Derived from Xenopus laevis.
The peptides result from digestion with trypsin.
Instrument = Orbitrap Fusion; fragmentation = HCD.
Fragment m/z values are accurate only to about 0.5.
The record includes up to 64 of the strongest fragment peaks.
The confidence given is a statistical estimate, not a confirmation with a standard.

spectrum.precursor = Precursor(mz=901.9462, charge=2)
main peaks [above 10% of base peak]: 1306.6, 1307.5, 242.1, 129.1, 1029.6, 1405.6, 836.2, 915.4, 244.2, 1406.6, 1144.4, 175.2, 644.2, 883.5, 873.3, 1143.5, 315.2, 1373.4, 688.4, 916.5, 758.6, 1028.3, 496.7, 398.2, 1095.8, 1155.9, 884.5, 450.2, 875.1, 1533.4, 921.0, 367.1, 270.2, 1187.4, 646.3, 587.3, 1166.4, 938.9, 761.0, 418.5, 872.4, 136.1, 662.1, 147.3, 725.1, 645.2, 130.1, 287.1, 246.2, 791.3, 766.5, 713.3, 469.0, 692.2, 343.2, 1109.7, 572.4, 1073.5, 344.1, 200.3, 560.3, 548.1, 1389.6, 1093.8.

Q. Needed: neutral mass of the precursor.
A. 1801.878 Da, the result of (m/z minus 1.00728) times 2.

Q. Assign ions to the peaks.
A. 175.2 (y1); 450.2 (y4); 587.3 (y5); 644.2 (y6); 915.4 (y9); 1028.3 (y10); 1143.5 (y11); 572.4 (y11^2); 1306.6 (y12); 1405.6 (y13); 873.3 (y16^2); 270.2 (b3); 398.2 (b4); 244.2 (y2-H2O); 129.1 (a2); 242.1 (a3); 136.1 (Imm-Y); 916.5 (y9 isotope); 1307.5 (y12 isotope); 1406.6 (y13 isotope)

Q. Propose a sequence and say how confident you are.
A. GVIQVYDLGVDGHGMSR, high, 99%

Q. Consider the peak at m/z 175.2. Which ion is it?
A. That peak, m/z 175.2, is y1: the last residue (R), charge 1+.

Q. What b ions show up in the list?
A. b3 and b4.